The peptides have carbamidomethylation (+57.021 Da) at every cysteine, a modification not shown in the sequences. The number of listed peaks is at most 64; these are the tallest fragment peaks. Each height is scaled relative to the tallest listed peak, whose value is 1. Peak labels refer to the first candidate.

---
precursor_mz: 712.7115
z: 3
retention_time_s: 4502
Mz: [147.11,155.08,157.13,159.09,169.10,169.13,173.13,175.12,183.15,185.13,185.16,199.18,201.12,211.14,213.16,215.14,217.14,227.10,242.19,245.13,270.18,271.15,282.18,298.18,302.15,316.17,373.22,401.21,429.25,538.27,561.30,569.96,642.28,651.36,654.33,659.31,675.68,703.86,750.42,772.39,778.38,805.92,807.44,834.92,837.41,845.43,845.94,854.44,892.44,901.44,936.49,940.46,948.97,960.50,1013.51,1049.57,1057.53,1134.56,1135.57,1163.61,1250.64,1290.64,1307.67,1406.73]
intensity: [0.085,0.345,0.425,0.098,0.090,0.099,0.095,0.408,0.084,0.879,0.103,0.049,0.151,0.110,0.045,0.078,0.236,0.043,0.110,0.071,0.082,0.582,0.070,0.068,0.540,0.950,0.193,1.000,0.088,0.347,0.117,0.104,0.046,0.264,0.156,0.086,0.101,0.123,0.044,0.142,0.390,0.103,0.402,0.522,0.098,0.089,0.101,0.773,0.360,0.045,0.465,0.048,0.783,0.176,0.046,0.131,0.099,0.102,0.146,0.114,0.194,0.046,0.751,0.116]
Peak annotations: y1 +R at 175.12 | y3 +PE at 401.21 | y4 +H at 538.27 | y5 +L at 651.36 | y6 +V at 750.42 | y7 +G at 807.44 | y8 +E at 936.49 | y9 +I at 1049.57 | y10 +N at 1163.61 | y11 +S at 1250.64 | y12 +G at 1307.67 | y12^2+ at 654.33 | y13 +V at 1406.73 | y15^2+ +GF at 805.92 | y16^2+ +P at 854.44 | b2 +AL at 185.13 | b3 +M at 316.17 | b4 +I at 429.25 | y12-17 at 1290.64 | y16-18^2+ at 845.43 | a2 at 157.13 | int(PG) at 155.08 | int(IP-28) at 183.15 | int(VL-28) at 185.16 | int(IP) at 211.14 | int(VL) at 213.16 | int(LM-28) at 217.14 | int(PE) at 227.10 | int(LM) at 245.13 | int(GVL) at 270.18 | int(PGF) at 302.15 | y16-18^2+ isotope at 845.94
Likeliest peptide: ALMIPGFVGSNIEGVLHPER, 0.99
Formula: C96H154N26O27S
Theoretical neutral mass: 2135.1197 Da
Matched intensity: 64%
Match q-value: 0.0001
Residues the ladder does not order: A1-L2, G6-F7, P18-E19

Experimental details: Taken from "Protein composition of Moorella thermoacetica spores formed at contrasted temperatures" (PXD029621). Species sampled: Moorella thermoacetica ATCC 39073. Sample details: strain: ATCC 39073; material: spores; treatment: sporulation at 55 °C; medium: meat liver agar; extract: total spore protein extract. enzyme=trypsin. The instrument was Exactive Plus, and the fragmentation method was HCD.